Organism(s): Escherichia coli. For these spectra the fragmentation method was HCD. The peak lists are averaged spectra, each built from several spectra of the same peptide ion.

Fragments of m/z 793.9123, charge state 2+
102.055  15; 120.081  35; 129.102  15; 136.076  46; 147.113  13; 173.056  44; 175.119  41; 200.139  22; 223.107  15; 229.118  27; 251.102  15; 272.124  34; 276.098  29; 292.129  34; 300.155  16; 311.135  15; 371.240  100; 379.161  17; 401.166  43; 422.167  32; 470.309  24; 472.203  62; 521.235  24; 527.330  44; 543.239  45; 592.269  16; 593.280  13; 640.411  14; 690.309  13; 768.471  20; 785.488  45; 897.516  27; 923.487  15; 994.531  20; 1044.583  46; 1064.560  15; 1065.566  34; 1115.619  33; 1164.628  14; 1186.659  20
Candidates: {"(+43.01)-EVEAAFEQLGVPVR": "very strong, 99%"}
Modified residues: carbamylation on the N-terminus
Formula: C70H111N19O23
Explained intensity: 61%
Protein: Iron-sulfur cluster assembly protein SufB (sufB, P77522)
Residues: 122-135
Taxon: Escherichia coli
Assigned peaks: 371.24 y3, 472.20 b4, 1044.58 y9, 543.24 b5, 527.33 y5, 173.06 b1, 401.17 b3, 175.12 y1, 120.08 F immonium, 272.12 b2, 1115.62 y10, 897.52 y8, 229.12 int(VE), 470.31 y4, 768.47 y7, 1186.66 y11, 300.16 int(VEA), 102.06 E immonium, 640.41 y6, 690.31 b6